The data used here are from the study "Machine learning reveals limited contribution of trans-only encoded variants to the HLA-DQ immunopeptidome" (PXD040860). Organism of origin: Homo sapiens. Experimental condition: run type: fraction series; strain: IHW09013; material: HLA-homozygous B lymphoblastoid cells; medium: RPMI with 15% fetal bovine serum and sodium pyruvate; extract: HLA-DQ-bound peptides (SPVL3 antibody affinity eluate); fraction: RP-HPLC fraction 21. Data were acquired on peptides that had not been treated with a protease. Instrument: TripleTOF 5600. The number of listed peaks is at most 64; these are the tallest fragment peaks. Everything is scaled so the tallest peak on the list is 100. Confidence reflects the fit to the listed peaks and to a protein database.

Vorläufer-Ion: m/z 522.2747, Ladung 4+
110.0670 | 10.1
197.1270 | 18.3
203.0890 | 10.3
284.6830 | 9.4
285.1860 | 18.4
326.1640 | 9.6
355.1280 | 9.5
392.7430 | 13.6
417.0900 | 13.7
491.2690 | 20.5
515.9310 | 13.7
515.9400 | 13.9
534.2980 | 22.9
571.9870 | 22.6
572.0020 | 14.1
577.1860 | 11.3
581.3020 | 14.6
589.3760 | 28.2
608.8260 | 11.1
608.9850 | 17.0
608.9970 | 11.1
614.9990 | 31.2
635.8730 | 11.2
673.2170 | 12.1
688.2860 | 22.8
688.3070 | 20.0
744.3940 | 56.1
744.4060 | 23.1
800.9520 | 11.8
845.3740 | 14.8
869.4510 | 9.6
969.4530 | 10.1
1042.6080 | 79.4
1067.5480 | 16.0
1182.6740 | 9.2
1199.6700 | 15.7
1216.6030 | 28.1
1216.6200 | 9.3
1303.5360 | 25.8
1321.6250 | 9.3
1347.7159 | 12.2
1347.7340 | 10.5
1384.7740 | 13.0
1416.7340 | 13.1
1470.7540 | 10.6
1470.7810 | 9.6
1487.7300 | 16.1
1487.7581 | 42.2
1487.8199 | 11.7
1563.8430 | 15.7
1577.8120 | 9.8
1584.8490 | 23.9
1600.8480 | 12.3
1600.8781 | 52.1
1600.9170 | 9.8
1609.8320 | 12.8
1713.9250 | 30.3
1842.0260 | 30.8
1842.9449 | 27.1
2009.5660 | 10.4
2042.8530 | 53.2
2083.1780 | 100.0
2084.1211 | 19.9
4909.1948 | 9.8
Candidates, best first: {"ENEIICNALQRQKERLE": 0.90}
Calculated mass: 2085.0637 Da
Matched intensity: 26%
Ion assignments:
b3-18: 355.1280
y13^3: 534.2980
y14^3: 571.9870
b5-18: 581.3020
y15^3: 614.9990
y10^2: 635.8730
y12^2: 744.3940
y13^2: 800.9520
y9-17: 1182.6740
y9: 1199.6700
y11: 1384.7740
y12-17: 1470.7540
y12: 1487.7581
y13: 1600.8480
y14: 1713.9250
y15: 1842.9449